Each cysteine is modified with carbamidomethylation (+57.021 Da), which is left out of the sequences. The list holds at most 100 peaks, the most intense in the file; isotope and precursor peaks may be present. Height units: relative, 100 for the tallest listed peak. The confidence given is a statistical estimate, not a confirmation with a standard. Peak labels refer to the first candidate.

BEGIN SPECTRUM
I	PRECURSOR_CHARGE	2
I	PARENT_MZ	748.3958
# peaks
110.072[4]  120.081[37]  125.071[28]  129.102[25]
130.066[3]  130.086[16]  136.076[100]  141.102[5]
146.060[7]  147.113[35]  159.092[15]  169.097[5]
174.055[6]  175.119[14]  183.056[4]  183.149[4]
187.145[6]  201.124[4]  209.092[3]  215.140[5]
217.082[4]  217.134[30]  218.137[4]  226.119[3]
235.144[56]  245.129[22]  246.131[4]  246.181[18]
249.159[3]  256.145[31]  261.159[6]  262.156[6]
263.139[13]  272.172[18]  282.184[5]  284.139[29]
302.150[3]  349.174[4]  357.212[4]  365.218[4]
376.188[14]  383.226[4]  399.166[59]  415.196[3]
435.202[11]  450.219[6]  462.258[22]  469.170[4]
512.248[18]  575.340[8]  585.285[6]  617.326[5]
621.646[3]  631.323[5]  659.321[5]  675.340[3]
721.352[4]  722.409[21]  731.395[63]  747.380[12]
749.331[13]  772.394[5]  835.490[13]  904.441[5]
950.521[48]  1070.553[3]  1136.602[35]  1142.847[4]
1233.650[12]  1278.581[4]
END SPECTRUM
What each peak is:
  147.11 y1+
  246.18 y2+
  462.26 y4+
  575.34 y5+
  722.41 y6+
  835.49 y7+
  950.52 y8+
  1136.60 y9+
  1233.65 y10+
  617.33 y10++
  263.14 b2+
  129.10 y1-H2O+
  130.09 y1-NH3+
  357.21 y3-H2O+
  245.13 b2-H2O+
  235.14 a2+
  201.12 IS internal
  217.08 SE internal
  256.15 PW-CO internal
  261.16 LF internal
  284.14 PW internal
  376.19 DLF internal
  399.17 PWD internal
  415.20 WDL internal
  512.25 PWDL internal
  659.32 PWDLF internal
  120.08 Imm-F
  136.08 Imm-Y
  159.09 Imm-W
  246.13 b2-H2O+ isotope
Best candidate: VYPWDLFISEVK - high
Mods: none
Monoisotopic mass: 1494.7759 Da
Explained intensity: 68%
Backbone bonds with an ion: 9 of 11
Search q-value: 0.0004

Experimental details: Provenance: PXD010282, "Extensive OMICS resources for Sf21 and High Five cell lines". Species in the dataset: Spodoptera frugiperda and Trichoplusia ni. Experimental condition: strain: Sf21; material: cells; extract: tryptic peptides, high pH reversed-phase prefractionated; method: MaxQuant Andromeda peak list, HCD FTMS. The digest was prepared with trypsin. Where isotope peaks gave a fragment's charge, it was converted to its singly charged m/z.